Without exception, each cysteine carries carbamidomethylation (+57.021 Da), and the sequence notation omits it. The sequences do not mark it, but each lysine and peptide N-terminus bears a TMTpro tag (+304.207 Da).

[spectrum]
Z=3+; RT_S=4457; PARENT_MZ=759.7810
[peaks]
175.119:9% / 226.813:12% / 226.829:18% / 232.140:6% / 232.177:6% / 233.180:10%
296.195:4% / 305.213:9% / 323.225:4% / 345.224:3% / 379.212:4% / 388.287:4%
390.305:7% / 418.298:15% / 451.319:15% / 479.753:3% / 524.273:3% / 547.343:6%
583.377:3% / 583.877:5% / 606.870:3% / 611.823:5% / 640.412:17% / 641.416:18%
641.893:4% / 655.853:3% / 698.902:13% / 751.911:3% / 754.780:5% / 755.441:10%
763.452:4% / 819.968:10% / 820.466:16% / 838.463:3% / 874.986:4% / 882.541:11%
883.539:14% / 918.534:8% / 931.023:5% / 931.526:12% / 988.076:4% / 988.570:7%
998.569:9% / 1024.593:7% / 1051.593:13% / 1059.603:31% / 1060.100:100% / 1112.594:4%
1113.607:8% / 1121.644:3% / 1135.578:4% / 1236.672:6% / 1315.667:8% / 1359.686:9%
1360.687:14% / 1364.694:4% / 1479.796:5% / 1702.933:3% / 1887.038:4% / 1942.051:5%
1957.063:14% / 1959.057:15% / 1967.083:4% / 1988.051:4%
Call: ILKSDDDLEPVVIGR (prob. 0.90)
Formula: C89[13C]14H175N21[15N]4O31
Calculated mass: 2276.3237 Da
Intensity explained: 14%
Backbone bonds with an ion: 7 of 14
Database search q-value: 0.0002
Neutral mass: 2276.321 Da
Stretches of unproven order: L2-D5, L8-E9, P10-V12
Assignments:
640.412	y6
418.298	b1
882.541	y8
305.213	tag ion
175.119	y1
390.305	a1
232.140	y2
1112.594	y10
345.224	y3
583.377	b5²⁺

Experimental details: The peptides come from proteins digested with trypsin. Analysis was carried out on Orbitrap Fusion Lumos.